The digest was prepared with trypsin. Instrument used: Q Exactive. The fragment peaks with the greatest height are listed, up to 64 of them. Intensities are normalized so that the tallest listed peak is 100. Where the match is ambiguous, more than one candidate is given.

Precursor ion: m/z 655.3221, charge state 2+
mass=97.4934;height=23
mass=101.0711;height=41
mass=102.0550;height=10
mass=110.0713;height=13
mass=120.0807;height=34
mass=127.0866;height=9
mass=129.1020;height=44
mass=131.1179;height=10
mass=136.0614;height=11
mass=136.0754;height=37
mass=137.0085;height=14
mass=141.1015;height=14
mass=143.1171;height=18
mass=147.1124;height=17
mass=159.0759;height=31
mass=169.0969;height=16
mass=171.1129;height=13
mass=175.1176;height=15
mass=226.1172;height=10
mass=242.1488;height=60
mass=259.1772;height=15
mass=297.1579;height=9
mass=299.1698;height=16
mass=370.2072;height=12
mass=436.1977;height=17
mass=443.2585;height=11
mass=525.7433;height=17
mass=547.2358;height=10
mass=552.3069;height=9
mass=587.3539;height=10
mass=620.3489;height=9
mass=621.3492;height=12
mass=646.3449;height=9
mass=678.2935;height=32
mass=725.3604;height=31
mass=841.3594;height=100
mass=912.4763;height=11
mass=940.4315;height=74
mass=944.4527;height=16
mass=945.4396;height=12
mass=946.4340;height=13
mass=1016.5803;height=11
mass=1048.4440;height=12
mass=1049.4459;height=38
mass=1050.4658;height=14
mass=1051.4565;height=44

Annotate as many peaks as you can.
147.1124 → y1
436.1977 → y3
678.2935 → y5
841.3594 → y6
940.4315 → y7
242.1488 → b3
370.2072 → b4
129.1020 → y1-H2O
547.2358 → y4-NH3
1051.4565 → y8-NH3
101.0711 → a2
143.1171 → GL-CO internal
171.1129 → GL internal
299.1698 → GLQ internal
136.0754 → Y immonium

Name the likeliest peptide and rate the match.
AGLQVYNQCWK [0.99]

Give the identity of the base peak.
Identity of m/z 841.3594: y6 - the last 6 residues (YNQCWK), charge 1+.

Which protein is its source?
CD59 glycoprotein (C14H11orf91, A0A5F8AJX4, Macaca mulatta), residues 122 to 132; number of other genes with the same peptide: 1.

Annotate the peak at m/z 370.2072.
The identity of the m/z 370.2072 peak is b4: the first 4 residues (AGLQ), charge 1+.